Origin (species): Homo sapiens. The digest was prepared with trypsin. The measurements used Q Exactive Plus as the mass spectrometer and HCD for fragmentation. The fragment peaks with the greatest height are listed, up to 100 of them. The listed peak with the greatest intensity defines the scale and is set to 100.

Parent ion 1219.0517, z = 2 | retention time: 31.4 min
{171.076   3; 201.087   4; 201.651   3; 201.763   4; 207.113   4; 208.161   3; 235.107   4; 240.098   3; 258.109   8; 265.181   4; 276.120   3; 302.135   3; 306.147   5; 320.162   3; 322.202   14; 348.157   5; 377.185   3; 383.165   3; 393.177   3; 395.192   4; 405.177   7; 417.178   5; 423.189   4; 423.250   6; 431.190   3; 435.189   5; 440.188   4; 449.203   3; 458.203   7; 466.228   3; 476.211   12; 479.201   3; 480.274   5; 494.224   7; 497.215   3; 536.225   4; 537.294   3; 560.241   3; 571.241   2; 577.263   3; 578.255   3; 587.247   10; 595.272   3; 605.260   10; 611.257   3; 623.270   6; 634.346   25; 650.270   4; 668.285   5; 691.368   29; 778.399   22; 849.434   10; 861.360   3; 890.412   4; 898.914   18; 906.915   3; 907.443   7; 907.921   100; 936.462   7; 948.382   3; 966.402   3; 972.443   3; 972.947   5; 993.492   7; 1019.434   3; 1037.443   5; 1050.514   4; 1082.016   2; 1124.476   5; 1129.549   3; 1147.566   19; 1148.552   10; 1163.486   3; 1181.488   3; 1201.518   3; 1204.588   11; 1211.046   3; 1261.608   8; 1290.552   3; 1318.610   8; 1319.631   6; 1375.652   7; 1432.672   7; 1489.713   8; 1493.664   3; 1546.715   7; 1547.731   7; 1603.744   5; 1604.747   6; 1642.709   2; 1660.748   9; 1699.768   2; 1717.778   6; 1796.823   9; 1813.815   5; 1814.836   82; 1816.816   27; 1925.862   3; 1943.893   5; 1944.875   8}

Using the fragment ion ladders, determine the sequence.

From precursor m/z 1219.0517 and charge 2+, the neutral mass comes to 2436.089 Da.

y series, C-terminal end first, starting from the mass of water plus a proton (19.018):
y(n) 208.161: +189.143 = a gap of unknown composition
y(n) 265.181: +57.020 = G
y(n) 322.202: +57.021 = G
y(n) 423.250: +101.048 = T
y(n) 480.274: +57.024 = G
y(n) 537.294: +57.020 = G
y(n) 634.346: +97.052 = P
y(n) 691.368: +57.022 = G
y(n) 778.399: +87.031 = S
y(n) 849.434: +71.035 = A
y(n) 936.462: +87.028 = S
y(n) 993.492: +57.030 = G
y(n) 1050.514: +57.022 = G
y(n) 1147.566: +97.052 = P
y(n) 1204.588: +57.022 = G
y(n) 1261.608: +57.020 = G
y(n) 1375.652: +114.044 = a mass that would fit N, or G + G
y(n) 1432.672: +57.020 = G
y(n) 1546.715: +114.043 = a mass that would fit N, or G + G
y(n) 1603.744: +57.029 = G
y(n) 1660.748: +57.004 = G
y(n) 1717.778: +57.030 = G
y(n) 1814.836: +97.058 = P
y(n) 1943.893: +129.057 = E
Mass difference, last y ion to MH+: 493.20 = a gap of unknown composition

Starting from a proton (1.007), the b series reads from the N-terminus:
b(n) 276.120: +275.113 = maybe F + Q, or K + M(+15.99), or M(+15.99) + Q; order not shown
b(n) 423.189: +147.069 = F
b(n) 494.224: +71.035 = A
b(n) 623.270: +129.046 = E

From these steps alone: <275.113>FAEPGGG<114.043>G<114.044>GGPGGSASGPGGTGG<189.143>.

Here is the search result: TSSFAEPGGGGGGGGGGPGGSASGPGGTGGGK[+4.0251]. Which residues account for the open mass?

275.113: TSS, 275.112 by calculation
114.043: GG, 114.043 by calculation
114.044: GG, 114.043 by calculation
189.143: GK[+4.0251], 189.142 by calculation
Its calculated mass is 2436.084 Da, and the precursor gives 2436.089.

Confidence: very strong, 99%
Ions assigned: 171.076 is b2-H2O, 201.087 is int AE, 207.113 is int SF-CO, 208.161 is y2, 235.107 is int SF, 258.109 is b3-H2O, 265.181 is y3, 276.120 is b3, 306.147 is int SFA, 322.202 is y4, 348.157 is int FAE, 383.165 is int PGGGGG, 393.177 is int SSFA, 395.192 is a4, 405.177 is b4-H2O, 423.189 is b4, 423.250 is y5, 435.189 is int SFAE, 466.228 is a5, 476.211 is b5-H2O, 480.274 is y6, 494.224 is b5, 537.294 is y7, 595.272 is a6, 605.260 is b6-H2O, 623.270 is b6, 634.346 is y8, 691.368 is y9, 778.399 is y10, 849.434 is y11, 898.914 is y26-H2O 2+, 907.921 is y26 2+, 936.462 is y12, 972.443 is y27 2+, 972.947 is y27 2+ 13C, 993.492 is y13, 1050.514 is y14, 1129.549 is y15-H2O, 1147.566 is y15, 1204.588 is y16, 1261.608 is y17, 1375.652 is y19, 1432.672 is y20, 1546.715 is y22, 1547.731 is y22 13C, 1603.744 is y23, 1604.747 is y23 13C, 1660.748 is y24, 1699.768 is y25-H2O, 1717.778 is y25, 1796.823 is y26-H2O, 1814.836 is y26, 1925.862 is y27-H2O, 1943.893 is y27